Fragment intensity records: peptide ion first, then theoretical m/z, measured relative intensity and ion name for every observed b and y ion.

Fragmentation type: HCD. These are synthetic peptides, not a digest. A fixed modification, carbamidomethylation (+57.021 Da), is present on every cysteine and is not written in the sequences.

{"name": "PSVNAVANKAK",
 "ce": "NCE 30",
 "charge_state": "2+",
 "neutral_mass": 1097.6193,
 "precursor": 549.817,
 "peaks": [[147.113, 62, "y1"], [185.092, 74, "b2"], [218.150, 29, "y2"], [284.160, 48, "b3"], [398.203, 28, "b4"], [460.288, 21, "y4"], [469.241, 28, "b5"], [501.291, 39, "y10 2+"], [531.325, 46, "y5"], [568.309, 23, "b6"], [630.393, 58, "y6"], [701.430, 32, "y7"], [815.473, 100, "y8"], [914.542, 66, "y9"], [1001.574, 75, "y10"]]}

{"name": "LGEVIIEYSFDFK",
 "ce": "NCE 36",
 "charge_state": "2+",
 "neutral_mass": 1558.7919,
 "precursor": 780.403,
 "peaks": [[147.113, 19, "y1"], [171.113, 50, "b2"], [294.181, 51, "y2"], [300.155, 100, "b3"], [399.224, 40, "b4"], [409.208, 27, "y3"], [512.308, 9, "b5"], [556.277, 22, "y4"], [643.309, 32, "y5"], [806.372, 30, "y6"], [935.415, 34, "y7"], [1048.499, 42, "y8"], [1161.583, 25, "y9"], [1260.651, 4, "y10"]]}

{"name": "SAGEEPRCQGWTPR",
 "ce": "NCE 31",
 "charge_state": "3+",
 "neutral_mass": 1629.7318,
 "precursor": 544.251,
 "peaks": [[159.076, 16, "b2"], [175.119, 1, "y1"], [216.098, 3, "b3"], [272.172, 2, "y2"], [345.140, 1, "b4"], [373.219, 2, "y3"], [530.759, 1, "y8 2+"], [559.299, 1, "y4"], [579.285, 44, "y9 2+"], [616.320, 3, "y5"], [643.807, 15, "y10 2+"], [708.328, 10, "y11 2+"], [728.817, 2, "b13 2+"], [736.839, 100, "y12 2+"], [772.357, 8, "y13 2+"]]}

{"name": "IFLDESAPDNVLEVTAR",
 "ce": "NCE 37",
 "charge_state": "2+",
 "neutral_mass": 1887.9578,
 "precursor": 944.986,
 "peaks": [[175.119, 16, "y1"], [246.156, 6, "y2"], [261.160, 47, "b2"], [347.204, 12, "y3"], [374.244, 2, "b3"], [446.272, 21, "y4"], [489.271, 4, "b4"], [557.299, 3, "y10 2+"], [575.315, 10, "y5"], [688.399, 15, "y6"], [787.467, 6, "y7"], [901.510, 38, "y8"], [1016.537, 6, "y9"], [1113.590, 100, "y10"], [1184.627, 20, "y11"], [1271.659, 25, "y12"], [1400.702, 8, "y13"], [1515.729, 13, "y14"], [1628.813, 6, "y15"]]}

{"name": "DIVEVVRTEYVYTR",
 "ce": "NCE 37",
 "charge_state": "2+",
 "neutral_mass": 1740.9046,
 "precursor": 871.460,
 "peaks": [[175.119, 68, "y1"], [229.118, 100, "b2"], [276.167, 8, "y2"], [328.187, 41, "b3"], [439.230, 12, "y3"], [457.229, 28, "b4"], [538.298, 9, "y4"], [544.280, 6, "y8 2+"], [556.298, 13, "b5"], [643.349, 35, "y10 2+"], [701.362, 24, "y5"], [757.404, 10, "y12 2+"], [811.467, 9, "b7"], [813.946, 57, "y13 2+"], [830.404, 11, "y6"], [931.452, 34, "y7"], [1041.557, 23, "b9"], [1204.621, 22, "b10"], [1303.689, 23, "b11"], [1567.800, 6, "b13"]]}

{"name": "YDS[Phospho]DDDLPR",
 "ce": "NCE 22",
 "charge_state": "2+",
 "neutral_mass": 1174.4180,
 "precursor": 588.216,
 "peaks": [[175.119, 12, "y1"], [272.172, 100, "y2"], [279.098, 72, "b2"], [385.256, 43, "y3"], [446.096, 15, "b3"], [500.283, 22, "y4"], [561.123, 9, "b4"], [615.310, 31, "y5"], [676.150, 15, "b5"], [730.337, 24, "y6"], [791.177, 24, "b6"], [897.335, 90, "y7"], [1012.362, 45, "y8"]]}

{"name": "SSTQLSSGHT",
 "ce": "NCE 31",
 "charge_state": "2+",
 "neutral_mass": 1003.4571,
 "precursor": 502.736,
 "peaks": [[120.066, 100, "y1"], [175.071, 14, "b2"], [257.124, 9, "y2"], [301.151, 3, "y6 2+"], [314.146, 6, "y3"], [365.180, 7, "y7 2+"], [401.178, 13, "y4"], [404.178, 5, "b4"], [415.704, 14, "y8 2+"], [488.210, 64, "y5"], [517.262, 4, "b5"], [601.294, 67, "y6"], [729.353, 17, "y7"], [830.400, 15, "y8"], [885.406, 43, "b9"]]}

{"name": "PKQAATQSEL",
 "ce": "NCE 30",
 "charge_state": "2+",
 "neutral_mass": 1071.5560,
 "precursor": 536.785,
 "peaks": [[132.102, 45, "y1"], [226.155, 34, "b2"], [261.145, 9, "y2"], [348.177, 30, "y3"], [354.214, 19, "b3"], [363.201, 23, "b7 2+"], [406.717, 32, "b8 2+"], [425.251, 25, "b4"], [471.238, 100, "b9 2+"], [476.235, 16, "y4"], [496.288, 45, "b5"], [577.283, 15, "y5"], [597.336, 41, "b6"], [725.394, 66, "b7"], [812.426, 53, "b8"], [941.469, 44, "b9"], [975.511, 13, "y9"]]}

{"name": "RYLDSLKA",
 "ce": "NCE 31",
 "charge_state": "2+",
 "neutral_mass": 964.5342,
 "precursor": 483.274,
 "peaks": [[218.150, 36, "y2"], [320.172, 1, "b2"], [418.266, 5, "y4"], [433.256, 4, "b3"], [438.751, 2, "b7 2+"], [548.283, 52, "b4"], [635.315, 75, "b5"], [748.399, 100, "b6"], [876.494, 2, "b7"]]}

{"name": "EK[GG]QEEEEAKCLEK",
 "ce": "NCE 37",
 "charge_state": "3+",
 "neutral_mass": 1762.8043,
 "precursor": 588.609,
 "peaks": [[147.113, 81, "y1"], [276.155, 35, "y2"], [339.186, 13, "y5 2+"], [372.188, 15, "b2"], [374.705, 34, "y6 2+"], [389.239, 26, "y3"], [439.226, 9, "y7 2+"], [500.246, 13, "b3"], [503.747, 17, "y8 2+"], [549.270, 100, "y4"], [568.269, 19, "y9 2+"], [608.278, 7, "b9 2+"], [629.289, 4, "b4"], [632.790, 27, "y10 2+"], [677.365, 53, "y5"], [688.293, 73, "b10 2+"], [696.819, 19, "y11 2+"], [748.402, 69, "y6"], [758.332, 4, "b5"], [877.445, 36, "y7"], [887.374, 3, "b6"], [1006.487, 26, "y8"], [1135.530, 14, "y9"], [1264.573, 9, "y10"]]}

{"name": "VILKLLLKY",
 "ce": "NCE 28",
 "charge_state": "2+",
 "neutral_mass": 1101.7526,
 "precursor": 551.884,
 "peaks": [[182.081, 48, "y1"], [213.160, 69, "b2"], [310.176, 33, "y2"], [326.244, 10, "b3"], [389.265, 2, "y6 2+"], [423.260, 12, "y3"], [445.807, 35, "y7 2+"], [454.339, 5, "b4"], [461.347, 18, "b8 2+"], [502.349, 28, "y8 2+"], [536.344, 9, "y4"], [567.423, 15, "b5"], [649.428, 20, "y5"], [680.507, 31, "b6"], [777.523, 30, "y6"], [793.591, 71, "b7"], [890.607, 100, "y7"], [921.686, 6, "b8"], [1003.691, 9, "y8"]]}

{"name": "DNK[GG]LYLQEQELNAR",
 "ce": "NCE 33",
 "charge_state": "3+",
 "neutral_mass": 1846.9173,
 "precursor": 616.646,
 "peaks": [[175.119, 14, "y1"], [230.077, 9, "b2"], [237.145, 1, "y4 2+"], [246.156, 17, "y2"], [360.199, 40, "y3"], [365.696, 2, "y6 2+"], [374.685, 2, "b5 2+"], [431.227, 1, "b6 2+"], [472.215, 28, "b3"], [473.283, 75, "y4"], [494.246, 3, "y8 2+"], [495.256, 2, "b7 2+"], [550.788, 2, "y9 2+"], [559.777, 2, "b8 2+"], [585.299, 31, "b4"], [602.326, 94, "y5"], [623.807, 2, "b9 2+"], [730.384, 95, "y6"], [748.362, 35, "b5"], [809.931, 2, "y12 2+"], [859.427, 100, "y7"], [861.446, 21, "b6"], [987.485, 30, "y8"], [989.505, 8, "b7"], [1100.569, 10, "y9"], [1118.548, 1, "b8"], [1246.606, 3, "b9"], [1263.633, 5, "y10"]]}

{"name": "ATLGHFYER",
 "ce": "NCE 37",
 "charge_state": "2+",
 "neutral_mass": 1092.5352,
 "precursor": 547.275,
 "peaks": [[173.092, 26, "b2"], [175.119, 45, "y1"], [304.162, 9, "y2"], [343.198, 1, "b4"], [376.180, 60, "y5 2+"], [404.690, 40, "y6 2+"], [461.233, 17, "y7 2+"], [467.225, 40, "y3"], [480.257, 4, "b5"], [511.756, 8, "y8 2+"], [614.293, 100, "y4"], [627.325, 2, "b6"], [751.352, 28, "y5"], [790.388, 1, "b7"], [808.374, 87, "y6"], [921.458, 30, "y7"], [1022.505, 3, "y8"]]}